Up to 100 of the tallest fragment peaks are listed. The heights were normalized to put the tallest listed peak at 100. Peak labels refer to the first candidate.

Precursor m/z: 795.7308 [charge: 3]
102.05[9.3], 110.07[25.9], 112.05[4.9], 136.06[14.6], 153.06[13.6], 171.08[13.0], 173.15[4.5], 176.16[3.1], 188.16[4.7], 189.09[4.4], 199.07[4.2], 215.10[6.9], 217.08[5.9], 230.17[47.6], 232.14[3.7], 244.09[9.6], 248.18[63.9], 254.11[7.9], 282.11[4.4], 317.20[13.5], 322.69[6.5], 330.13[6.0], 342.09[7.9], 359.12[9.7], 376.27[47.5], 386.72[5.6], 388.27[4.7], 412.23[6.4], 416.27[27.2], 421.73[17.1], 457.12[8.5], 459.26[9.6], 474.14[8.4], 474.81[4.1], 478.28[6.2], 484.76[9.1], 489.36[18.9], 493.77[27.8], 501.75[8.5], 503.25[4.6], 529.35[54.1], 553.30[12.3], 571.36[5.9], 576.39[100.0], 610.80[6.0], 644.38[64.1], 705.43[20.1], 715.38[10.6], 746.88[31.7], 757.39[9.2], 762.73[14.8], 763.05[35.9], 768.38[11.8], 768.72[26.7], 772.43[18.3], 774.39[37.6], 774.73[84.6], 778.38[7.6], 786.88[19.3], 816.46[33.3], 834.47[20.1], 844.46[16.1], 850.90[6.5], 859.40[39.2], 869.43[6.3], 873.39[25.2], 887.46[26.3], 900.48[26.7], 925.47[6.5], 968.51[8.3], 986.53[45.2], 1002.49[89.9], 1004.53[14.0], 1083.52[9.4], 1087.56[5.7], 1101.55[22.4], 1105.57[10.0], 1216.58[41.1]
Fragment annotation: {"y1+ +K(tmt)": 376.27, "y2+ +L": 489.36, "y3+ +S": 576.39, "y4+ +E": 705.43, "y5+ +E": 834.47, "b1+ +(tmt)-S": 317.20, "b2+ +V": 416.27, "b3+ +L": 529.35, "b4+ +D": 644.38, "b5+ +Q": 772.43, "b6+ +D": 887.46, "b7+ +D": 1002.49, "b8+ +V": 1101.55, "b9+ +D": 1216.58, "y5-H2O+": 816.46, "a2+": 388.27, "prec-CH4SO+++": 774.39, "internal DDV": 330.13, "internal DQD": 359.12, "internal DQDD": 474.14, "imm E": 102.05, "whole tag": 230.17, "prec-CH4SO+++ 13C": 774.73}
Interpretation: (tmt)-SVLDQDDVDTSM(ox)EESLK(tmt)
P(correct): 0.99
Calculated mass: 2384.1670 Da
Precursor mass error: +1.5 ppm
Cleavages seen: 14 of 16
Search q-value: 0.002
Stretches of unproven order: T10-M12

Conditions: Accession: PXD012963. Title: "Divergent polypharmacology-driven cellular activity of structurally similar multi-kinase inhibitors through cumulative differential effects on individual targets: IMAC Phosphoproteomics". Source species: Homo sapiens. The sample: strain: NCI-H1155; material: cells; health: lung cancer cell line; dose: 1 µM; time: 3 h; extract: IMAC phosphopeptide enrichment; tmt channels: DMSO vehicle, foretinib, cabozantinib (duplicates each). Digestion enzyme: trypsin. MS/MS acquired on Q Exactive.